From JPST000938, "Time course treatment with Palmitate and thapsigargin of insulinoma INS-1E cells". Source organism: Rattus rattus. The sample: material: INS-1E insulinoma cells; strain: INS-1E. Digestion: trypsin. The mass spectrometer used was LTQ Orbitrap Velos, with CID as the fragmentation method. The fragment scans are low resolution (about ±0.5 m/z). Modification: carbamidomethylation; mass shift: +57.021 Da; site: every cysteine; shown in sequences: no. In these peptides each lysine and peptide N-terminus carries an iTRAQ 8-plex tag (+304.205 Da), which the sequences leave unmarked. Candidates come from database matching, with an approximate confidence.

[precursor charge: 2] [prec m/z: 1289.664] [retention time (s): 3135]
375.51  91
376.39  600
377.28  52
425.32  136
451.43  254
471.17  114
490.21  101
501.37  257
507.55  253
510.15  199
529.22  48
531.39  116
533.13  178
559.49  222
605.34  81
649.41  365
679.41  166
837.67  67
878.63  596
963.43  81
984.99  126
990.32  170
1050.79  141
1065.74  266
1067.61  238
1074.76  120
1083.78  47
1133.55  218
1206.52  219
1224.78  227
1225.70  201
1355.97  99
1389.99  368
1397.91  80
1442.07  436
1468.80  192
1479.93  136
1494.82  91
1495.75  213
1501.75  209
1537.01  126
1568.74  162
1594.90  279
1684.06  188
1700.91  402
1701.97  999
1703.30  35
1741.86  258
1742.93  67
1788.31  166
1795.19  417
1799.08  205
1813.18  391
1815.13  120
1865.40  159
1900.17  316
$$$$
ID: ANCIDSTASAEAVFASEVK 0.98
Modified residues: only the fixed ones
Chemical formula: C96[13C]14H180N28[15N]2O38S
Calculated monoisotopic mass: 2577.3206 Da
Intensity explained: 44%
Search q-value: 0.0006
Neutral mass: 2577.313 Da
Stretches of unproven order: C3-D5, S6-A8, A10-A12, E17-V18
Identified fragments:
376.39	b1
878.63	b5
1442.07	y11
1700.91	y14
1813.18	b15
1900.17	b16
1594.90	b13
1065.74	y7-H2O
1741.86	b14
451.43	y1
1224.78	b9
1495.75	b12
1799.08	y15-NH3
1225.70	b9 iso1
1684.06	y14-NH3
679.41	y3
490.21	b2
1742.93	b14 iso1
837.67	y5
377.28	b1 iso1
1083.78	y7